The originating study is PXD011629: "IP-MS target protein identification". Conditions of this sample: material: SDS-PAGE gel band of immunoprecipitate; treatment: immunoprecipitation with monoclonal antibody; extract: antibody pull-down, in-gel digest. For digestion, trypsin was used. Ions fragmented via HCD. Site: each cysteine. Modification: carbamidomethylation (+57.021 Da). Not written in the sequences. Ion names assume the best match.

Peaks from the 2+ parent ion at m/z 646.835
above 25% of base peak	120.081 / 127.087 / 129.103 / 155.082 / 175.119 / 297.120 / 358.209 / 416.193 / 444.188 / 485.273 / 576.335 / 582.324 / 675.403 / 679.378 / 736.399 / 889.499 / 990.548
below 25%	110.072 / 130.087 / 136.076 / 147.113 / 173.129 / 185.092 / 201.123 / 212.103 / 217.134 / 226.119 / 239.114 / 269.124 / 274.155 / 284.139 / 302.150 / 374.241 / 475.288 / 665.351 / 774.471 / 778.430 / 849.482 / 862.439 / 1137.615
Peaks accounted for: 147.113 is y1 +K | 485.273 is y5 | 582.324 is y6 +P | 679.378 is y7 +P | 736.399 is y8 +G | 849.482 is y9 +L | 297.120 is b4 | 444.188 is b5 +F | 129.103 is y1-18 | 130.087 is y1-17 | 155.082 is a2 | 212.103 is a3 | 269.124 is a4 | 416.193 is a5 | 185.092 is int(PS) | 120.081 is F immonium
Match: [Gln->pyro-Glu]-QAGGFLGPPPPSGK 0.99
Modifications: cyclisation to pyroglutamate on the N-terminus | Molecular formula: C60H89N15O17 | Theoretical neutral mass: 1291.6561 Da | Intensity explained: 51% | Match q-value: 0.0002 | From protein: Calcium load-activated calcium channel (TMCO1, Q9UM00) | Protein's organism: Homo sapiens
Probable second peptide in the scan: GPFTDVVTTNLK/2 at m/z 646.35, with 302.150 is b3 | 374.241 is y3 | 475.288 is y4 | 576.335 is y5 | 675.403 is y6 | 774.471 is y7 | 889.499 is y8 | 990.548 is y9 | 1137.615 is y10